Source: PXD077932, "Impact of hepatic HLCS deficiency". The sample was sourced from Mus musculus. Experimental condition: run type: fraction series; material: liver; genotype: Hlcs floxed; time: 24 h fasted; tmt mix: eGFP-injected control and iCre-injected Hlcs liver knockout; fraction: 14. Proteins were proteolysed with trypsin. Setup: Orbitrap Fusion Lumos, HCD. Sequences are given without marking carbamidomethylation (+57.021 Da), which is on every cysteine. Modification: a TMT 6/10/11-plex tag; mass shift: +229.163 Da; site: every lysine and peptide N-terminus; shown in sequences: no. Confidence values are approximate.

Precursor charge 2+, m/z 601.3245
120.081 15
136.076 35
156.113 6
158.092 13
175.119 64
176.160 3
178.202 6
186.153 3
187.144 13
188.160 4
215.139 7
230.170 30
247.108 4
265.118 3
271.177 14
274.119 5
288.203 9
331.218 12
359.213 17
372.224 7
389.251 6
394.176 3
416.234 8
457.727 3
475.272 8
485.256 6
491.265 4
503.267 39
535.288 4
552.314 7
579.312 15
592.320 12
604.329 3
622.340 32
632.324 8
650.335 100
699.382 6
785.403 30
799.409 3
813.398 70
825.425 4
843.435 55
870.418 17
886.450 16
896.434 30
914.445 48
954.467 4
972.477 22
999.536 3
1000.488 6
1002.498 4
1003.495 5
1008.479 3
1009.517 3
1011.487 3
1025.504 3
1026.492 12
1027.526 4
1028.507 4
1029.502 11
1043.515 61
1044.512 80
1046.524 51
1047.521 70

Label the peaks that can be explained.
- y1 +R, 175.119
- y2 +L, 288.203
- y3 +T, 389.251
- y4 +Y, 552.314
- y5 +F, 699.382
- y7 +GS, 843.435
- b1 +E, 359.213
- b2 +G, 416.234
- b3 +S, 503.267
- b4 +F, 650.335
- b5 +Y, 813.398
- b6 +T, 914.445
- b7 +L, 1027.526
- y1-NH3, 158.092
- y2-NH3, 271.177
- y3-NH3, 372.224
- y4-NH3, 535.288
- y7-H2O, 825.425
- b3-H2O, 485.256
- b4-H2O, 632.324
- b6-H2O, 896.434
- b7-H2O, 1009.517
- a1, 331.218
- a3, 475.272
- a4, 622.340
- a5, 785.403
- a6, 886.450
- a7, 999.536
- p-H2O^2, 592.320
- TL-CO internal, 187.144
- TL internal, 215.139
- YT-H2O internal, 247.108
- YT internal, 265.118
- Imm-F, 120.081
- Imm-Y, 136.076
- whole tag, 230.170

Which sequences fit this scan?
EGSFYTLR
Assignment confidence: 0.99

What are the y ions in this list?
y1, y2, y3, y4, y5 and y7.

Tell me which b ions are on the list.
b1, b2, b3, b4, b5, b6 and b7.

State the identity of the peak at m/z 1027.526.
For m/z 1027.526, the assignment is b7: the first 7 residues (EGSFYTL), charge 1+.

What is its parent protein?
UDP-glucuronosyltransferase 1A1 (Ugt1a1, Q63886), residues 72 to 79; it is shared, with other genes numbering 1.